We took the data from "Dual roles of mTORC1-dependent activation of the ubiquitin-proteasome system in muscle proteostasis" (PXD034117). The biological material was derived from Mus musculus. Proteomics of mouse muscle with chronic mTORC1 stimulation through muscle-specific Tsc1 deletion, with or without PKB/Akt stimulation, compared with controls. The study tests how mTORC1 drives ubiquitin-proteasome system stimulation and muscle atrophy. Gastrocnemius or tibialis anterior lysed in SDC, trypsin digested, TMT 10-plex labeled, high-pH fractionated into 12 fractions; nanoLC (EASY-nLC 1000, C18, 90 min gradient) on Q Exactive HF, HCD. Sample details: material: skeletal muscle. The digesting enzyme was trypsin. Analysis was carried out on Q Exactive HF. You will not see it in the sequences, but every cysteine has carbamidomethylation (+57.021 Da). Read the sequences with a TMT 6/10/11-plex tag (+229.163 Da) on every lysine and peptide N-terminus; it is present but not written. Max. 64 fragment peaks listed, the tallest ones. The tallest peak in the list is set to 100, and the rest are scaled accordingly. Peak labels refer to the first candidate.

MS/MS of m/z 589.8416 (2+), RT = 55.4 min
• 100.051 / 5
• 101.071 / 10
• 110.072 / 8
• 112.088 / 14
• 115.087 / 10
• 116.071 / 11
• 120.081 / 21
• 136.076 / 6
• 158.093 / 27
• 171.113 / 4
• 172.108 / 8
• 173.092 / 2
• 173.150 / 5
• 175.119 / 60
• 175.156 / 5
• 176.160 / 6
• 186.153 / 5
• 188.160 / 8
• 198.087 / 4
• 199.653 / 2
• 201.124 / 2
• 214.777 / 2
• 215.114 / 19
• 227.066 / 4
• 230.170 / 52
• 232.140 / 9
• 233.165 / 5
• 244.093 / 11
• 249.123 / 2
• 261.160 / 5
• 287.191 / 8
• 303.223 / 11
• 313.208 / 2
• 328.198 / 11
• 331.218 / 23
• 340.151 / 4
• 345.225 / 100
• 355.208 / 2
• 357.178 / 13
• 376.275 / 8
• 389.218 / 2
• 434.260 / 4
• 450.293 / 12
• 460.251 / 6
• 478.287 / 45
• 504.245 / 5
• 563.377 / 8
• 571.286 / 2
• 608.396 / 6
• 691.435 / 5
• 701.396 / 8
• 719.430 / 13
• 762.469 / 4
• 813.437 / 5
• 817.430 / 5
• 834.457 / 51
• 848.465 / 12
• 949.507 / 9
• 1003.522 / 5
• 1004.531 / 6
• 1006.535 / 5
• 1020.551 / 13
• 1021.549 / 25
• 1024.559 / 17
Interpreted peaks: imm. Q 101.071, imm. R-NH3 112.088, imm. F 120.081, y1-NH3 158.093, internal-LG 171.113, y1 175.119, y2-NH3 215.114, intact tag 230.170, y2 232.140, internal-FL-CO 233.165, internal-QD 244.093, internal-FL 261.160, a1 303.223, y3-NH3 328.198, b1 331.218, y3 345.225, internal-LQD 357.178, internal-FLQ 389.218, a2 450.293, y4 460.251, b2 478.287, internal-FLQD 504.245, a3 563.377, y5-NH3 571.286, a4 691.435, y6 701.396, b4 719.430, b5-NH3 817.430, b5 834.457, y7 848.465
Best hit: TFLQDLGR (firm, 99%)
PTMs: only the fixed ones | Formula: C50[13C]4H88N13[15N]O15 | Monoisotopic mass: 1177.6658 Da | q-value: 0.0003 | From protein: Etoposide-induced protein 2.4 (Ei24, Q61070) | Position in protein: 7-14